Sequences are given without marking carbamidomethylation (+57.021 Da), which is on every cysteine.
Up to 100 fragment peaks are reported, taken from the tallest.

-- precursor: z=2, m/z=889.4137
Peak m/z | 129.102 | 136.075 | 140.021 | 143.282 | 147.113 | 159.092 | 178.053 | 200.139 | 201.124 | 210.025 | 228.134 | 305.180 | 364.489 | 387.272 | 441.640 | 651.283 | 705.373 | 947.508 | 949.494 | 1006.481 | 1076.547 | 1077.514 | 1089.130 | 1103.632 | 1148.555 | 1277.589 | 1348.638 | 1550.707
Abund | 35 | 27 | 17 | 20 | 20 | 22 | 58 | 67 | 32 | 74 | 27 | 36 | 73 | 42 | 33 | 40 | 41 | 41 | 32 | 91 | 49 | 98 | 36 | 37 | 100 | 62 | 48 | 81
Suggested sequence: NLSDAEAAACLCDLVR
Match confidence: 90%
Molecular formula: C71H120N22O27S2
Monoisotopic mass: 1776.8135 Da
Matched intensity: 48%
Cleavages seen: 7 of 15
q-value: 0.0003
Identified fragments:
* 200.14 = a(2)
* 201.12 = int. LS
* 228.13 = b(2)
* 387.27 = y(3)
* 1006.48 = y(8)
* 1077.51 = y(9)
* 1148.56 = y(10)
* 1277.59 = y(11)
* 1348.64 = y(12)
* 1550.71 = y(14)

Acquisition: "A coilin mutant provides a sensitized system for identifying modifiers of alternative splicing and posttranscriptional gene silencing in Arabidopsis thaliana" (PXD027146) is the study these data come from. Organism(s): Arabidopsis thaliana. Sample details: strain: Col-0; material: seedlings; time: 2 weeks old. Enzyme: trypsin. Spectra from Q Exactive, fragmentation method HCD.